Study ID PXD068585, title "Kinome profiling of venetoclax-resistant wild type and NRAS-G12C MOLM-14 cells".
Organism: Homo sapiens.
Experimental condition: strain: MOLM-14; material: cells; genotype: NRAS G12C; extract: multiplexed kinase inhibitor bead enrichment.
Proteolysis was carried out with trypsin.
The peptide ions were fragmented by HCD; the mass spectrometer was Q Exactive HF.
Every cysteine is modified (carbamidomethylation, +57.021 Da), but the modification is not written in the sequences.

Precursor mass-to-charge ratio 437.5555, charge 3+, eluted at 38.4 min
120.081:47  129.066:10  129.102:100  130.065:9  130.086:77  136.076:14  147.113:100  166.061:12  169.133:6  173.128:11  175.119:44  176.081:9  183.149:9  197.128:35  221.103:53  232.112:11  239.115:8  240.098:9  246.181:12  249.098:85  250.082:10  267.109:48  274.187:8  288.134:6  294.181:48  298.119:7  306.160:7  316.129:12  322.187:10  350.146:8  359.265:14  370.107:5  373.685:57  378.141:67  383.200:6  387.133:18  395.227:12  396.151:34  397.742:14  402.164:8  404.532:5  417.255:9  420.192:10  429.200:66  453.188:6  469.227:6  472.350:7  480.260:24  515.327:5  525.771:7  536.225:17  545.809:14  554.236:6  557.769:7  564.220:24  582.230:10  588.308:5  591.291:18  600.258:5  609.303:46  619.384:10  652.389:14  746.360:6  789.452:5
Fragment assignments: 175.12 y1 +R, 588.31 y5, 557.77 y9^2+, 404.53 y10^3+ +P, 197.13 b2 +VP, 525.77 y9-64^2+, 169.13 a2
Sequence: VPLM[Oxidation]EHDNIAR (0.90)
PTMs: oxidation on M4
Molecular formula: C55H91N17O18S
Error: -0.2 ppm
Bond coverage: 4 of 10
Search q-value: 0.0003
Residues the ladder does not order: L3-H6, D7-A10